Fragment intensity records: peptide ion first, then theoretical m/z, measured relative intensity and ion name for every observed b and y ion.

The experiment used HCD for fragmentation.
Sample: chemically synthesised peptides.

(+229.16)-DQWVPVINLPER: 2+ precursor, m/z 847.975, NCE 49
* 175.119=460 [y1]
* 304.162=20 [y2]
* 345.197=999 [b1]
* 401.214=170 [y3]
* 473.256=849 [b2]
* 514.298=50 [y4]
* 628.341=30 [y5]
* 659.335=370 [b3]
* 741.425=20 [y6]
* 758.403=190 [b4]
* 855.456=20 [b5]
* 937.547=50 [y8]
* 954.525=20 [b6]
* 1036.615=10 [y9]

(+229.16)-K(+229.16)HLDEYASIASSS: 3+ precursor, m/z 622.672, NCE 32
* 106.050=64 [y1]
* 193.082=213 [y2]
* 280.114=42 [y3]
* 294.218=42 [b1++]
* 351.151=11 [y4]
* 362.747=21 [b2++]
* 419.289=32 [b3++]
* 476.803=276 [b4++]
* 541.324=255 [b5++]
* 587.428=21 [b1]
* 622.856=500 [b6++]
* 658.374=510 [b7++]
* 701.890=999 [b8++]
* 758.432=181 [b9++]
* 793.951=191 [b10++]
* 837.467=32 [b11++]

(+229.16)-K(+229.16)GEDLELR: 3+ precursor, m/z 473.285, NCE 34
* 175.119=220 [y1]
* 288.203=619 [y2]
* 294.218=40 [b1++]
* 322.728=10 [b2++]
* 387.250=60 [b3++]
* 417.246=10 [y3]
* 444.763=649 [b4++]
* 501.305=180 [b5++]
* 530.330=160 [y4]
* 565.827=999 [b6++]
* 622.369=130 [b7++]
* 645.357=30 [y5]
* 831.421=20 [y7]

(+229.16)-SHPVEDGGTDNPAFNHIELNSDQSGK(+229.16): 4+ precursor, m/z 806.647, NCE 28
* 217.152=36 [y2++]
* 260.668=36 [y3++]
* 276.161=48 [b3++]
* 317.202=36 [b1]
* 324.698=59 [y4++]
* 325.695=416 [b4++]
* 376.276=143 [y1]
* 390.216=392 [b5++]
* 433.297=749 [y2]
* 447.730=404 [b6++]
* 454.261=892 [b2]
* 476.240=214 [b7++]
* 482.749=24 [y7++]
* 504.751=250 [b8++]
* 520.329=999 [y3]
* 539.291=48 [y8++]
* 555.275=131 [b9++]
* 612.788=559 [b10++]
* 629.325=24 [y15+++]
* 635.629=71 [b16+++]
* 648.388=416 [y4]
* 650.382=166 [b4]
* 669.810=571 [b11++]
* 673.324=95 [b17+++]
* 716.338=214 [b18+++]
* 718.336=107 [b12++]
* 728.883=71 [y11++]
* 753.855=119 [b13++]
* 754.033=83 [b19+++]
* 763.415=143 [y5]
* 777.379=48 [y20+++]
* 779.425=95 [b5]
* 785.905=36 [y12++]
* 792.047=95 [b20+++]
* 815.721=24 [y21+++]
* 821.058=48 [b21+++]
* 827.389=48 [b14++]
* 850.447=202 [y6]
* 884.410=59 [b15++]
* 894.452=155 [b6]
* 894.958=71 [y14++]
* 902.086=83 [b23+++]
* 924.109=143 [y24+++]
* 931.097=48 [b24+++]
* 943.484=500 [y15++]
* 952.940=83 [b16++]
* 964.490=178 [y7]
* 1000.505=214 [y16++]
* 1008.495=48 [b8]
* 1009.482=107 [b17++]
* 1058.019=107 [y17++]
* 1074.003=143 [b18++]
* 1077.574=119 [y8]
* 1108.543=48 [y18++]
* 1109.542=48 [b9]
* 1130.545=107 [b19++]
* 1137.053=59 [y19++]
* 1165.564=119 [y20++]
* 1187.567=95 [b20++]
* 1206.616=214 [y9]
* 1223.078=119 [y21++]
* 1224.569=83 [b10]
* 1287.599=202 [y22++]
* 1288.596=238 [b22++]
* 1319.700=71 [y10]
* 1338.612=119 [b11]

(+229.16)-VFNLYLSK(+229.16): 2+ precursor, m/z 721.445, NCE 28
* 329.239=999 [b1]
* 376.276=509 [y1]
* 463.308=539 [y2]
* 476.307=390 [b2]
* 576.392=619 [y3]
* 590.350=380 [b3]
* 703.434=769 [b4]
* 739.455=799 [y4]
* 852.539=220 [y5]
* 866.497=470 [b5]
* 966.582=310 [y6]
* 979.581=340 [b6]
* 1066.613=260 [b7]
* 1113.651=809 [y7]

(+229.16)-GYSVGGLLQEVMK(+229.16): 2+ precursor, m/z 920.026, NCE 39
* 287.192=420 [b1]
* 376.276=879 [y1]
* 450.255=519 [b2]
* 507.316=749 [y2]
* 537.287=809 [b3]
* 606.385=470 [y3]
* 636.355=470 [b4]
* 693.377=290 [b5]
* 735.427=310 [y4]
* 750.398=529 [b6]
* 863.486=999 [y5]
* 976.567=709 [b8]
* 1089.654=50 [y7]
* 1104.625=280 [b9]
* 1146.675=130 [y8]
* 1203.697=360 [y9]
* 1233.668=400 [b10]
* 1302.765=90 [y10]
* 1332.736=220 [b11]
* 1389.797=110 [y11]
* 1463.777=90 [b12]
* 1552.861=20 [y12]

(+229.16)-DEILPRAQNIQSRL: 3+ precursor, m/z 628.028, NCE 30
* 132.102=143 [y1]
* 345.197=428 [b1]
* 474.240=571 [b2]
* 477.285=571 [b6++]
* 503.294=143 [y4]
* 576.832=285 [b8++]
* 587.324=999 [b3]
* 591.839=285 [y10++]
* 616.378=285 [y5]
* 633.854=856 [b9++]
* 648.381=285 [y11++]
* 690.396=571 [b10++]
* 700.408=999 [b4]
* 704.923=856 [y12++]
* 730.421=285 [y6]
* 754.425=571 [b11++]
* 769.444=714 [y13++]
* 797.941=143 [b12++]
* 858.479=143 [y7]
* 929.516=285 [y8]

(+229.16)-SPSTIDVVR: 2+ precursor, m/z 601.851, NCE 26
* 175.119=460 [y1]
* 274.187=30 [y2]
* 317.202=599 [b1]
* 373.256=979 [y3]
* 443.753=20 [y8++]
* 488.283=30 [y4]
* 501.287=40 [b3]
* 702.414=10 [y6]
* 715.419=60 [b5]
* 830.446=999 [b6]
* 886.499=529 [y8]
* 929.514=230 [b7]
* 1028.583=250 [b8]

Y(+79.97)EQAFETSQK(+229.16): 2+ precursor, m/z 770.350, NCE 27
* 373.080=350 [b2]
* 376.276=490 [y1]
* 501.138=470 [b3]
* 504.334=300 [y2]
* 572.175=629 [b4]
* 584.314=290 [y8++]
* 591.366=559 [y3]
* 692.414=889 [y4]
* 719.244=270 [b5]
* 821.457=999 [y5]
* 848.286=150 [b6]
* 949.334=90 [b7]
* 968.525=879 [y6]
* 1039.562=500 [y7]

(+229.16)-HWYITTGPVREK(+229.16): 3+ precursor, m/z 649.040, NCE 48
* 184.118=80 [b1++]
* 277.158=130 [b2++]
* 358.690=50 [b3++]
* 367.229=999 [b1]
* 376.276=360 [y1]
* 505.318=270 [y2]
* 553.308=390 [b2]
* 716.372=280 [b3]
* 829.456=50 [b4]
* 857.541=40 [y5]
* 914.562=70 [y6]
* 1015.610=60 [y7]
* 1116.657=90 [y8]
* 1229.741=60 [y9]
* 1392.805=60 [y10]

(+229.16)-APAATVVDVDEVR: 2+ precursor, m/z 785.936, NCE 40
* 175.119=749 [y1]
* 274.187=969 [y2]
* 301.207=999 [b1]
* 398.260=90 [b2]
* 403.230=879 [y3]
* 469.297=210 [b3]
* 518.257=90 [y4]
* 540.334=270 [b4]
* 617.325=999 [y5]
* 641.382=430 [b5]
* 732.352=130 [y6]
* 740.450=240 [b6]
* 831.421=130 [y7]
* 839.519=70 [b7]
* 930.489=90 [y8]
* 954.546=190 [b8]
* 1031.537=90 [y9]
* 1053.614=10 [b9]
* 1102.574=100 [y10]
* 1168.641=50 [b10]
* 1173.611=100 [y11]
* 1270.664=410 [y12]
* 1297.684=20 [b11]

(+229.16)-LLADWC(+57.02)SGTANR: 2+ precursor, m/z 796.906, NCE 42
* 175.119=410 [y1]
* 289.162=60 [y2]
* 343.254=999 [b1]
* 360.199=70 [y3]
* 456.338=450 [b2]
* 461.247=30 [y4]
* 518.268=60 [y5]
* 527.375=130 [b3]
* 605.300=70 [y6]
* 642.402=539 [b4]
* 765.331=50 [y7]
* 828.482=70 [b5]
* 951.410=330 [y8]
* 988.512=40 [b6]
* 1066.437=40 [y9]
* 1075.544=10 [b7]
* 1132.566=10 [b8]
* 1137.474=50 [y10]
* 1250.558=50 [y11]

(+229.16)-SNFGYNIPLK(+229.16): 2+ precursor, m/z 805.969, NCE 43
* 317.202=310 [b1]
* 376.276=769 [y1]
* 431.245=410 [b2]
* 489.360=120 [y2]
* 578.314=200 [b3]
* 586.413=999 [y3]
* 635.335=390 [b4]
* 699.497=80 [y4]
* 798.398=270 [b5]
* 813.540=30 [y5]
* 912.441=669 [b6]
* 976.603=10 [y6]
* 1025.525=100 [b7]
* 1033.624=10 [y7]

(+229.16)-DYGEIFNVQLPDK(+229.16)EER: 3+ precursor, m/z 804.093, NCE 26
* 175.119=220 [y1]
* 304.162=350 [y2]
* 345.197=140 [b1]
* 395.735=999 [y4++]
* 501.775=190 [y6++]
* 508.260=50 [b2]
* 558.317=110 [y7++]
* 565.282=30 [b3]
* 622.346=100 [y8++]
* 671.880=90 [y9++]
* 694.325=190 [b4]
* 728.901=60 [y10++]
* 807.409=300 [b5]
* 858.978=200 [y12++]
* 905.489=20 [y5]
* 923.499=20 [y13++]
* 952.010=60 [y14++]
* 954.477=140 [b6]
* 989.538=40 [b13++]
* 1002.542=390 [y6]
* 1033.541=150 [y15++]
* 1054.059=370 [b14++]
* 1068.520=190 [b7]
* 1115.626=110 [y7]
* 1118.581=280 [b15++]
* 1167.588=100 [b8]
* 1243.684=80 [y8]
* 1295.647=70 [b9]
* 1342.753=20 [y9]
* 1408.731=80 [b10]
* 1620.811=120 [b12]